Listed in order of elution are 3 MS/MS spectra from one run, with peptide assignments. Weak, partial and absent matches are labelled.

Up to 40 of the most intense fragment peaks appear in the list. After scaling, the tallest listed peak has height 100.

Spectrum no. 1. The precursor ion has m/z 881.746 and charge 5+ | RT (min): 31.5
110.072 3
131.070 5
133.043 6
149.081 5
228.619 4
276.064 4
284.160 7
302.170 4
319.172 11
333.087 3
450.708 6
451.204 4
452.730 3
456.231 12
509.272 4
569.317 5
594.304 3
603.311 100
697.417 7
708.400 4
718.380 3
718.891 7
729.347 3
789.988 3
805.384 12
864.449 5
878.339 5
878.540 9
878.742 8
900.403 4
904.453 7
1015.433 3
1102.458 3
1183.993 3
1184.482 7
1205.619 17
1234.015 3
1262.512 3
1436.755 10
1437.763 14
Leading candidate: C[+57.0215]DGGPDC[+57.0215]KDKSDEENC[+57.0215]AVATC[+57.0215]RPDEFQ[+0.9840]C[+57.0215]SDGNC[+57.0215]IHGSR (30%) / C[+57.0215]DGGPDC[+57.0215]KDKSDEEN[+0.9840]C[+57.0215]AVATC[+57.0215]RPDEFQC[+57.0215]SDGNC[+57.0215]IHGSR (15%) / C[+57.0215]DGGPDC[+57.0215]KDKSDEENC[+57.0215]AVATC[+57.0215]R[+0.9840]PDEFQC[+57.0215]SDGNC[+57.0215]IHGSR (10%) / C[+57.0215]DGGPDC[+57.0215]KDKSDEENC[+57.0215]AVATC[+57.0215]RPDEFQC[+57.0215]SDGNC[+57.0215]IHGSR selected as M+1 (10%)
Peak annotations, taking the likeliest candidate: 110.07 immonium H, 133.04 a1, 228.62 y4^2, 276.06 b2, 319.17 y3, 333.09 b3, 450.71 y8^2, 456.23 y4, 569.32 y5, 729.35 y6, 789.99 y20^3, 878.34 p-NH3^5, 878.54 p-NH3^5 isotope, 878.74 p-NH3^5 2nd isotope, 900.40 y8, 1015.43 y9, 1102.46 y10, 1184.48 y20^2, 1234.02 y21^2, 1262.51 y11

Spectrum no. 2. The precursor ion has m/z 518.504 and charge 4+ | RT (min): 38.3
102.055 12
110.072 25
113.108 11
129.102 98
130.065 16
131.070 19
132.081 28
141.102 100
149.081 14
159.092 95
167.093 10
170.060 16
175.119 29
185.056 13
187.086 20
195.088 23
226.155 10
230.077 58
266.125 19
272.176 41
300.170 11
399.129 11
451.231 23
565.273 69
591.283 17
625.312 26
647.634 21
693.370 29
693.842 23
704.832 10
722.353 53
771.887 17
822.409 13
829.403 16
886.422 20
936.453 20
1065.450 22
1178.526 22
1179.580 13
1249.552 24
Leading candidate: LWNN[+0.9840]VGHALENEKNFER (75%) / LWN[+0.9840]NVGHALENEKNFER (20%)
Localization is not certain.
Taxon: Homo sapiens
Peak annotations, taking the likeliest candidate: 102.06 immonium E, 110.07 immonium H, 159.09 immonium W, 167.09 internal GH-CO, 175.12 y1, 195.09 internal GH, 230.08 internal NN[+0.9840], 266.13 internal GHA, 272.18 a2, 300.17 b2, 451.23 y3, 565.27 y4, 591.28 y15^3, 693.37 y5, 693.84 y11^2, 722.35 y12^2, 771.89 y13^2, 822.41 y6, 829.40 y14^2, 886.42 y15^2, 936.45 y7

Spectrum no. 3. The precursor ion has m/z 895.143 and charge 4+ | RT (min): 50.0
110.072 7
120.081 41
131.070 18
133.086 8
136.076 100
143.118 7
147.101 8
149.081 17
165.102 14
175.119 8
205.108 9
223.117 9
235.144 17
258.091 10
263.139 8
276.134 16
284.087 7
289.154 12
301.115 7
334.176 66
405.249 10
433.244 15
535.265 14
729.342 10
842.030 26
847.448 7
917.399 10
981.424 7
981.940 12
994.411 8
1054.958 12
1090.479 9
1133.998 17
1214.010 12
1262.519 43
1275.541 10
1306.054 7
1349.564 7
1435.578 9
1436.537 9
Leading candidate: GLYVFQGDSSPC[+57.0215]SAFEFHC[+57.0215]LSGEC[+57.0215]IH[+57.0215]SSWR (85%)
Mods: carbamidomethylation on C12, carbamidomethylation on C19, carbamidomethylation on C24 and carbamidomethylation on H26 | Elemental formula: C156H221N43O49S3 | Taxon: Homo sapiens
Peak annotations: 110.07 immonium H, 120.08 immonium F, 136.08 immonium Y, 143.12 a2, 175.12 y1, 235.14 internal YV-CO, 258.09 internal PC[+57.0215], 263.14 internal YV, 276.13 internal FQ, 301.12 internal QGD, 334.18 b3, 405.25 a4, 433.24 b4, 535.27 y4, 729.34 y5, 842.03 y20^3, 981.42 y15^2, 1054.96 y16^2, 1090.48 y17^2, 1134.00 y18^2, 1214.01 y19^2, 1262.52 y20^2, 1275.54 y10, 1306.05 y21^2, 1349.56 y22^2, 1435.58 y24^2

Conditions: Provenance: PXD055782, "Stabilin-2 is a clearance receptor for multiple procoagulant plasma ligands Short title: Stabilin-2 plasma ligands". In terms of species, the sample is from Homo sapiens. Sample details: material: cultured cells incubated with human plasma; treatment: human plasma and biotin (TurboID proximity labeling); extract: streptavidin pull-down of biotinylated proteins. Proteins were digested with trypsin. Instrument: Q Exactive (fragmentation by HCD).